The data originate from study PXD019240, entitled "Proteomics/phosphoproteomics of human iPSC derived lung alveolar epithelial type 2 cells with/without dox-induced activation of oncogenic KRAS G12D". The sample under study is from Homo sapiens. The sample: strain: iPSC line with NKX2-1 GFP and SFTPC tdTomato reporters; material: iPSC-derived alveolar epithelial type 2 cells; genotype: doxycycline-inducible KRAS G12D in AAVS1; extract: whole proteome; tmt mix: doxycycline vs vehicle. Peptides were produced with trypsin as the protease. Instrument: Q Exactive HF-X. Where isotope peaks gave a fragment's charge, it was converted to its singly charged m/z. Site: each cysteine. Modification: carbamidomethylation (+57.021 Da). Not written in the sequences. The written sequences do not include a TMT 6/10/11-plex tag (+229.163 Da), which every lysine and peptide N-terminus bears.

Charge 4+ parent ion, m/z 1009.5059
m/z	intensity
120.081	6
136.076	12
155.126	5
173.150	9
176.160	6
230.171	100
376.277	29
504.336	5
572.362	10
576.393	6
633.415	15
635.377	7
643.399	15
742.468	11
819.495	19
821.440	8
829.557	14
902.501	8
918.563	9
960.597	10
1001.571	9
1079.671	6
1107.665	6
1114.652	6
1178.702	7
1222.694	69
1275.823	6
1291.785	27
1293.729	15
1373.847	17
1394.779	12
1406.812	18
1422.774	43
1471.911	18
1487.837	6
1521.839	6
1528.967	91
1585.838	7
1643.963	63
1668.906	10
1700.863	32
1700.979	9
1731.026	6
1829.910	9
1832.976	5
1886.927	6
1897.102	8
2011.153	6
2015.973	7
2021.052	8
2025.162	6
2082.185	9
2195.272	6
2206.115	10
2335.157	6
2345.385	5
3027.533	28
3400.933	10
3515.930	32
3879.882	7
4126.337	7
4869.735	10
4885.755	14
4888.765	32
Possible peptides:
#1 LKEMFDAEYDEGESTYFDDLKGEMQK [very strong]
Formula: C168[13C]16H280N34[15N]4O58S2
Monoisotopic mass: 4033.9988 Da
Bonds covered: 20 of 25
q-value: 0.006
Organism: Homo sapiens
Stretches of unproven order: L1-E3, S14-Y16, G22-E23
Fragment matches: 120.081 imm. F, 136.076 imm. Y, 230.171 intact tag, 376.277 y1, 504.336 y2, 635.377 y3, 643.399 DLKG internal, 821.440 y5, 829.557 b3, 960.597 b4, 1079.671 a5, 1107.665 b5, 1178.702 y6, 1222.694 b6, 1291.785 y7, 1293.729 b7, 1394.779 a8, 1406.812 y8, 1422.774 b8, 1521.839 y9, 1585.838 b9, 1668.906 y10, 1700.863 b10, 1829.910 b11, 1886.927 b12, 2015.973 b13, 2206.115 y15, 2335.157 y16